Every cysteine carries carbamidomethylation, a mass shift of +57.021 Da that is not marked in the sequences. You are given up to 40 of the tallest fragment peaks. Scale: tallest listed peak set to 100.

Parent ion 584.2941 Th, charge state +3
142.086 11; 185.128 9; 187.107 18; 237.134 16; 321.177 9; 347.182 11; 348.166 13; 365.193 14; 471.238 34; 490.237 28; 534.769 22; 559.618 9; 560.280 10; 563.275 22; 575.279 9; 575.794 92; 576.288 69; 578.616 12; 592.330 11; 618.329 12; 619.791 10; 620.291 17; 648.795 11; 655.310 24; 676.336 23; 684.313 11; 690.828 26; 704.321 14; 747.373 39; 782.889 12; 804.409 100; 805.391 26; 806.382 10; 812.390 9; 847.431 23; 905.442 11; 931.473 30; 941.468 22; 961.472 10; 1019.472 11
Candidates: none found
Neutral mass: 1749.860 Da

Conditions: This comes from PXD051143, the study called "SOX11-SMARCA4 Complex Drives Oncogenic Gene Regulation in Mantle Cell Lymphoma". Derived from Homo sapiens. The sample: strain: JVM2; material: nuclear protein extract; genotype: BioID2-SOX11 fusion; treatment: doxycycline 0.1 ug/mL and biotin 50 uM; time: 24 h; extract: streptavidin pull-down of biotinylated proteins. Cleavage enzyme: trypsin. For these measurements the instrument was Orbitrap Fusion Lumos and fragmentation was done by HCD.